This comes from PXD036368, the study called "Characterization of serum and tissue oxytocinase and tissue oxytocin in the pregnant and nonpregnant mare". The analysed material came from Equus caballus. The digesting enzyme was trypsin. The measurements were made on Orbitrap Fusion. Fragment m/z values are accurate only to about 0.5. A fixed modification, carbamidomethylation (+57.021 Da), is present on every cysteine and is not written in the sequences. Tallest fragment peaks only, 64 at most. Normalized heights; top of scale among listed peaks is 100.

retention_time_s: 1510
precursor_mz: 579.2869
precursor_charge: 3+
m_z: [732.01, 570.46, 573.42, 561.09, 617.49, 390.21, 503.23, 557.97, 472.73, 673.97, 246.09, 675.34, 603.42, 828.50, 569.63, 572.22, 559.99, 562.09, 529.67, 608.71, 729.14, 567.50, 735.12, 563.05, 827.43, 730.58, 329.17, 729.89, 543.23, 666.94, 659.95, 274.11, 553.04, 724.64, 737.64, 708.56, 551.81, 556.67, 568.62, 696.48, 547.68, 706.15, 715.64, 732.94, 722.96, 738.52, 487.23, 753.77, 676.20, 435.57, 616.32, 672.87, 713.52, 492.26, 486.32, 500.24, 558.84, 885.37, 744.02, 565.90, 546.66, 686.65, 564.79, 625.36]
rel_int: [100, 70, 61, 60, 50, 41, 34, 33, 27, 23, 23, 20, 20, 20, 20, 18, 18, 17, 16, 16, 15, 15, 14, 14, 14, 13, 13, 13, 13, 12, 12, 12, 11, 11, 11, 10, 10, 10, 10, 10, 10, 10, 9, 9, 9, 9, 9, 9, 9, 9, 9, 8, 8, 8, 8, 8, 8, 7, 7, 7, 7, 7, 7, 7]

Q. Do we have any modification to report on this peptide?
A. Yes, the following: oxidation on M9.

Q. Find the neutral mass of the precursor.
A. Applying (m/z − 1.00728) × 3 yields 1734.839 Da.

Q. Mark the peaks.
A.
- 390.21: y4
- 503.23: y5
- 616.32: y6
- 675.34: y12++
- 732.01: y13++
- 274.11: b2
- 487.23: b8++
- 561.09: b9++
- 617.49: b10++
- 673.97: b11++
- 724.64: b12++
- 486.32: y5-NH3
- 744.02: b13-H2O++
- 246.09: a2
- 573.42: p-H2O+++

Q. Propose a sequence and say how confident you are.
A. CILERGEDM[+15.9949]LITGGR
Match confidence: 99%

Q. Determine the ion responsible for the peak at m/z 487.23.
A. The signal at m/z 487.23 is annotated b8++: the first 8 residues (CILERGED), charge 2+.

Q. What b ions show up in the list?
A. b2, b8, b9, b10, b11 and b12.

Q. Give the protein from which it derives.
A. Aldehyde oxidase 1 (LOC100146833, F7CE68), residues 892 to 906; the same sequence is also encoded elsewhere (other genes: 6).

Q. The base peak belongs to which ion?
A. You are looking at y13++ at m/z 732.01, which corresponds to the last 13 residues (LERGEDMLITGGR), charge 2+.